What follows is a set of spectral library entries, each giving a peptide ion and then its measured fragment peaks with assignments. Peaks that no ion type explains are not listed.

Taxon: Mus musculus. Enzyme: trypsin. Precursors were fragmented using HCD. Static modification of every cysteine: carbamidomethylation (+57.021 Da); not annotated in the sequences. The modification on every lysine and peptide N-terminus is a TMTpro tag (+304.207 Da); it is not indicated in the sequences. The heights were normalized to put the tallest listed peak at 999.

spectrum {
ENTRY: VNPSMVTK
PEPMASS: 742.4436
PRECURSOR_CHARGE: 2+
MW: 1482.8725
Product m/z,relative abundance,label
212.103,26,int. NP
305.215,250,intact tag
376.288,302,a1+
404.283,808,b1+
415.202,19,int. PSMV
451.320,315,y1+
483.784,20,y6++
490.331,73,a2+
518.326,824,b2+
552.368,483,y2+
615.378,46,b3+
651.436,317,y3+
674.417,27,a4+
684.401,30,b4-H2O+
702.411,177,b4+
733.438,151,precursor-H2O++
733.931,254,precursor-NH3++
782.477,193,y4+
805.454,58,a5+
815.443,57,b5-H2O+
833.451,301,b5+
869.509,119,y5+
904.524,41,a6+
932.520,395,b6+
948.552,41,y6-H2O+
966.561,999,y6+
1015.557,21,b7-H2O+
1033.568,187,b7+
1062.596,42,y7-H2O+
1063.578,43,y7-NH3+
1080.604,766,y7+
}
How sure: very high, 99%